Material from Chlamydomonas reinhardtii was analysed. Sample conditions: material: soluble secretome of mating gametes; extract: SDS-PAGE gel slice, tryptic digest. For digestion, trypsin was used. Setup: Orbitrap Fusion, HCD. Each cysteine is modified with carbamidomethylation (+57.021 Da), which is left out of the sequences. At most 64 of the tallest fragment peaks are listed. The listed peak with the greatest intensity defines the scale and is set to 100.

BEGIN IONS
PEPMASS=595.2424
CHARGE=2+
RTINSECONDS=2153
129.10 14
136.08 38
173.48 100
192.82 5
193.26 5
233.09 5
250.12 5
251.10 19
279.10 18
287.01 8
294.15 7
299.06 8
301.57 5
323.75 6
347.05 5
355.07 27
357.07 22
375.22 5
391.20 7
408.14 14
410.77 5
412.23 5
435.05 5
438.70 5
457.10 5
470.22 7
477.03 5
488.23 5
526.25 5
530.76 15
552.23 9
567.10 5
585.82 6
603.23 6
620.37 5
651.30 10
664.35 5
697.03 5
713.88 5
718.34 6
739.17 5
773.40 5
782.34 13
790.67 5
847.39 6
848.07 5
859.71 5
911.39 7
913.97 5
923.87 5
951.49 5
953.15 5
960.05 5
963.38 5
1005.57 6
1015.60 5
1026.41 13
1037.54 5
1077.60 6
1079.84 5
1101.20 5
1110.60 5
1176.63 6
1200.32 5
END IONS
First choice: YDEMVEEM[Oxidation]K
Chance of being right: 0.99
Elemental formula: C49H76N10O20S2
Theoretical neutral mass: 1188.4679 Da
Error: +2.0 ppm
Intensity explained: 30%
Measured neutral mass: 1188.470 Da
Assignments: {"129.10": "y1-H2O", "136.08": "imm Y", "251.10": "a2", "279.10": "b2", "294.15": "y2", "408.14": "b3", "488.23": "y4-CH4SO", "552.23": "y4", "651.30": "y5", "718.34": "y6-CH4SO", "782.34": "y6", "847.39": "y7-CH4SO", "911.39": "y7", "1026.41": "y8"}